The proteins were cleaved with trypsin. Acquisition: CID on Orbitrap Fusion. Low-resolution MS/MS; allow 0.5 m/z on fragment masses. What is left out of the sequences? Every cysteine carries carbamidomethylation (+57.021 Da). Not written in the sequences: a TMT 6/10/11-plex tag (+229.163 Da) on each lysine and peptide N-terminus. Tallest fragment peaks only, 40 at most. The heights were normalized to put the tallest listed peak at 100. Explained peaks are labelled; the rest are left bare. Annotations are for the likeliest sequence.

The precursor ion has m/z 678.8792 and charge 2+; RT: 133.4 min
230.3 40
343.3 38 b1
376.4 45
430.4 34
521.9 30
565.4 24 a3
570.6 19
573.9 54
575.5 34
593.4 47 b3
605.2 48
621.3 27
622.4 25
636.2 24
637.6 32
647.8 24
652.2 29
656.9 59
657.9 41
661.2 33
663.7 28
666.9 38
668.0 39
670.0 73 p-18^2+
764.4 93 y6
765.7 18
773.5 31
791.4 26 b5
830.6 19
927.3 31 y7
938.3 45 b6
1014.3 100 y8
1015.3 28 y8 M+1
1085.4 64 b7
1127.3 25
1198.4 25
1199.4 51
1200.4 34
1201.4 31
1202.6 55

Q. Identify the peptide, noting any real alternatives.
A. LSYPTFFPR
Probability correct: 0.99
Lower-ranked matches: -

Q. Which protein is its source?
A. Helicase-like transcription factor (HLTF, Q14527), residues 28 to 36.

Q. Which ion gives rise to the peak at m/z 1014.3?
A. It is y8 at m/z 1014.3: the last 8 residues (SYPTFFPR), charge 1+.

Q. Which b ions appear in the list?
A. b1, b3, b5, b6 and b7.